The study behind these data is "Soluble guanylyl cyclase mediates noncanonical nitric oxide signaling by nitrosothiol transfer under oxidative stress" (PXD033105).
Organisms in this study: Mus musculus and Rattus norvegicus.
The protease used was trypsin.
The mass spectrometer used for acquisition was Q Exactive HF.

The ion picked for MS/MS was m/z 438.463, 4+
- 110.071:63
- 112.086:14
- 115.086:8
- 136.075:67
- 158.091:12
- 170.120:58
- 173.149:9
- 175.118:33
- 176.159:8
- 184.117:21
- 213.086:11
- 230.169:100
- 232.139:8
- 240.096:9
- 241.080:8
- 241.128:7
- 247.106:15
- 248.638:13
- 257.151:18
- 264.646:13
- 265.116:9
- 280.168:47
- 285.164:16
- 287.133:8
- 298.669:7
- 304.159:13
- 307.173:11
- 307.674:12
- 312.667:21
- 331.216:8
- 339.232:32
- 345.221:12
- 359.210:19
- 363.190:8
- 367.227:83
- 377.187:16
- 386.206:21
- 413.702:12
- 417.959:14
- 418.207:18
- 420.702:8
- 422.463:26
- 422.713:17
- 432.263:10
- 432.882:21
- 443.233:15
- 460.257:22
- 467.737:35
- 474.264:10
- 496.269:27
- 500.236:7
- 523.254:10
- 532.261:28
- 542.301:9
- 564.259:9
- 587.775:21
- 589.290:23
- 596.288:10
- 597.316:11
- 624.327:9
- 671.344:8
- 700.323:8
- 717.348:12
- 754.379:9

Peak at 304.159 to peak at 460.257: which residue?
The peaks are 156.098 apart, matching arginine (R) with residue mass 156.101.

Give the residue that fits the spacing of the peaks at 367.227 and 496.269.
Difference 129.042, in line with glutamate (E) (residue mass 129.043).

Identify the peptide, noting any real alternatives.
[+229.1629]-HEQEYM[+15.9949]EVRER
How sure: very strong
Next best: none

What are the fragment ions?
imm(H) (110.071); imm(R-NH3) (112.086); imm(Y) (136.075); y1-NH3 (158.091); y1 (175.118); b1++ (184.117); intact tag (230.169); b2++ (248.638); y4++ (280.168); y2-NH3 (287.133); y2 (304.159); b3++ (312.667); a1 (339.232); b1 (367.227); b4++ (377.187); y6-CH4SO++ (386.206); y6++ (418.207); p-CH4SO++++ (422.463); p-CH4SO++++ iso1 (422.713); y3-NH3 (443.233); y3 (460.257); b2 (496.269); y8-CH4SO++ (532.261); y4-NH3 (542.301); y8++ (564.259); b3 (624.327); y5-NH3 (671.344)